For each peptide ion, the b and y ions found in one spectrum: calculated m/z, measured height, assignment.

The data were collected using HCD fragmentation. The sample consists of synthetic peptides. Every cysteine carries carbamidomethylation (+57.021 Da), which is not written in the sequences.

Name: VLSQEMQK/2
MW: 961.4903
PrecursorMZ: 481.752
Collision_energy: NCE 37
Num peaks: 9
147.113 130 y1
213.160 250 b2
275.171 260 y2
300.192 20 b3
406.212 330 y3
535.254 250 y4
663.313 80 y5
750.345 999 y6
863.429 210 y7

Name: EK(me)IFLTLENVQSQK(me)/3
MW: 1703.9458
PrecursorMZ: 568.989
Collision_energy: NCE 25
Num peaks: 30
161.128 90 y1
252.642 20 y4^2+
272.160 50 b2
289.187 50 y2
302.177 70 y5^2+
359.198 90 y6^2+
373.726 120 b6^2+
376.219 430 y3
385.245 80 b3
423.719 60 y7^2+
430.268 50 b7^2+
480.261 70 y8^2+
494.789 70 b8^2+
504.278 999 y4
530.785 30 y9^2+
532.313 160 b4
551.811 100 b9^2+
587.327 10 y10^2+
601.345 160 b10^2+
603.346 400 y5
645.397 410 b5
717.389 959 y6
746.445 719 b6
846.432 649 y7
859.529 380 b7
959.516 140 y8
988.571 220 b8
1060.563 50 y9
1102.614 290 b9
1201.683 40 b10

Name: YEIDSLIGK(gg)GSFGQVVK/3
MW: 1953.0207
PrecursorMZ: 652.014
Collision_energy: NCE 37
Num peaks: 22
147.113 270 y1
173.128 130 y3^2+
246.181 250 y2
293.113 919 b2
345.250 150 y3
406.197 60 b3
411.229 180 y8^2+
473.308 70 y4
521.224 40 b4
530.330 240 y5
532.298 80 y9^2+
560.809 70 y10^2+
617.351 60 y11^2+
677.398 230 y6
721.340 30 b6
764.430 250 y7
821.452 999 y8
1063.589 180 y9
1120.611 739 y10
1233.695 200 y11
1346.779 10 y12
1433.811 30 y13

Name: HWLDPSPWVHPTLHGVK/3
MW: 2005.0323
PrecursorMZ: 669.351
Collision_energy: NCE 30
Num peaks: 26
147.113 250 y1
303.203 176 y3
324.146 646 b2
417.201 44 b7^2+
437.230 29 b3
440.262 118 y4
444.756 162 y8^2+
552.257 397 b4
628.304 118 b10^2+
635.856 441 y11^2+
654.393 44 y6
679.372 29 y12^2+
727.899 500 y13^2+
736.341 323 b6
751.446 999 y7
783.896 132 b13^2+
785.412 118 y14^2+
841.954 132 y15^2+
888.505 397 y8
934.994 103 y16^2+
987.573 162 y9
1019.473 191 b8
1118.542 220 b9
1173.653 29 y10
1270.705 132 y11
1454.790 44 y13

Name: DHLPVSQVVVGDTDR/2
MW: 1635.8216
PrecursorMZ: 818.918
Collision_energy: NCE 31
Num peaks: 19
175.119 70 y1
253.093 829 b2
366.177 559 b3
391.194 90 y3
494.757 20 y9^2+
562.298 20 b5
563.242 50 y5
636.333 40 y12^2+
662.310 50 y6
692.875 30 y13^2+
761.379 80 y7
860.447 50 y8
876.457 10 b8
975.526 10 b9
988.506 140 y9
1075.538 120 y10
1174.606 40 y11
1271.659 999 y12
1384.743 100 y13

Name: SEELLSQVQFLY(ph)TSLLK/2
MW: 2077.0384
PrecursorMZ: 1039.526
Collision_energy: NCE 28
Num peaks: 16
217.082 400 b2
260.197 90 y2
346.124 999 b3
459.209 779 b4
460.313 70 y4
561.361 260 y5
572.293 300 b5
659.325 90 b6
787.383 100 b7
804.390 350 y6
886.452 200 b8
917.474 110 y7
1064.543 529 y8
1291.670 579 y10
1506.760 939 y12
1619.844 190 y13

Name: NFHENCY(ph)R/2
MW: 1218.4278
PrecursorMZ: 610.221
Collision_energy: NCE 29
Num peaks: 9
175.119 440 y1
399.178 120 b3
418.149 30 y2
479.665 999 y6^2+
528.220 40 b4
553.200 130 y7^2+
692.222 230 y4
821.265 230 y5
958.324 260 y6